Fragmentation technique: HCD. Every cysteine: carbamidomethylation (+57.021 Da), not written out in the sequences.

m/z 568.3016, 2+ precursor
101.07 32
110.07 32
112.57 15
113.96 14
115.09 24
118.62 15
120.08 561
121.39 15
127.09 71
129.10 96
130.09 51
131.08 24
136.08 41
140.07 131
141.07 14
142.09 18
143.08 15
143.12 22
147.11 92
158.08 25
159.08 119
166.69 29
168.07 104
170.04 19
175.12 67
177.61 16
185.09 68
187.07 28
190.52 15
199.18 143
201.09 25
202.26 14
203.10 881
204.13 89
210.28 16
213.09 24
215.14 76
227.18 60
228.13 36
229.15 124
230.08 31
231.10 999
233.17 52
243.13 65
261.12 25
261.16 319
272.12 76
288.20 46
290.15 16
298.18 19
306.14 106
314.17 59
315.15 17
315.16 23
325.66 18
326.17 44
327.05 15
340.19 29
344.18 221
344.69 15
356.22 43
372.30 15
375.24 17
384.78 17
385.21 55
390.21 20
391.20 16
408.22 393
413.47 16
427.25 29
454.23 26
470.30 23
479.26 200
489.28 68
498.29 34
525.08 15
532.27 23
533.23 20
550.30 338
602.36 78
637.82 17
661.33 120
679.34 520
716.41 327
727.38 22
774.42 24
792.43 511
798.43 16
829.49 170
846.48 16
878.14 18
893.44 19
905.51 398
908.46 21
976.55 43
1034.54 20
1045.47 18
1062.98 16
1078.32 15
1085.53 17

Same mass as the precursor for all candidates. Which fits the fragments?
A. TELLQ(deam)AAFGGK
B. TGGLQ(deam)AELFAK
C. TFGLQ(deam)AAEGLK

Result: A, TELLQ(deam)AAFGGK. Matched b and y ion counts: 12 for A, 4 for B and 3 for C.

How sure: very strong, 99%
Peak assignments: 147.11 (y1 +K), 204.13 (y2 +G), 261.16 (y3 +G), 408.22 (y4 +F), 479.26 (y5 +A), 550.30 (y6 +A), 679.34 (y7 +Q(deam)), 792.43 (y8 +L), 905.51 (y9 +L), 1034.54 (y10 +E), 231.10 (b2 +TE), 344.18 (b3 +L), 129.10 (y1-18), 130.09 (y1-17), 390.21 (y4-18), 391.20 (y4-17), 213.09 (b2-18), 326.17 (b3-18), 203.10 (a2), 115.09 (internal-AA-28), 143.08 (internal-AA), 199.18 (internal-LL-28), 201.09 (internal-Q(deam)A), 215.14 (internal-EL-28), 227.18 (internal-LL), 243.13 (internal-EL), 272.12 (internal-Q(deam)AA), 290.15 (internal-AAF), 314.17 (internal-LQ(deam)A), 356.22 (internal-ELL), 385.21 (internal-LQ(deam)AA), 427.25 (internal-LLQ(deam)A), 120.08 (imm F)